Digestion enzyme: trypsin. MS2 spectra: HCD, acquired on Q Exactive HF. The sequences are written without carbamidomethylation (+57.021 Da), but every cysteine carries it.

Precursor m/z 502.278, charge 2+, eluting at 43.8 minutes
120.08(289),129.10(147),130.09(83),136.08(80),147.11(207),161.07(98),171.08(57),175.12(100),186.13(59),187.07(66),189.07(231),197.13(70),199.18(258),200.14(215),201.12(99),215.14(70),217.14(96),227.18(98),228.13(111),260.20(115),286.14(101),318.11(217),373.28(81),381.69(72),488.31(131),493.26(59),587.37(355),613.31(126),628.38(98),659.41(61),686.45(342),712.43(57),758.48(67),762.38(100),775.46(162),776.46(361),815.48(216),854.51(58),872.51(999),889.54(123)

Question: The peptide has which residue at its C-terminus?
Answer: Lysine, written K.

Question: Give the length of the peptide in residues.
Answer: Number of residues: 9.

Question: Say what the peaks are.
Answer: 147.11 is y1, 260.20 is y2, 373.28 is y3, 488.31 is y4, 587.37 is y5, 686.45 is y6, 815.48 is y7, 872.51 is y8, 189.07 is b2, 318.11 is b3, 129.10 is y1-H2O, 130.09 is y1-NH3, 854.51 is y8-H2O, 161.07 is a2, 187.07 is int GE, 199.18 is int IL-CO, 227.18 is int IL, 286.14 is int GEV

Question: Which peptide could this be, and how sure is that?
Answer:
* MGEVVDILK (99%)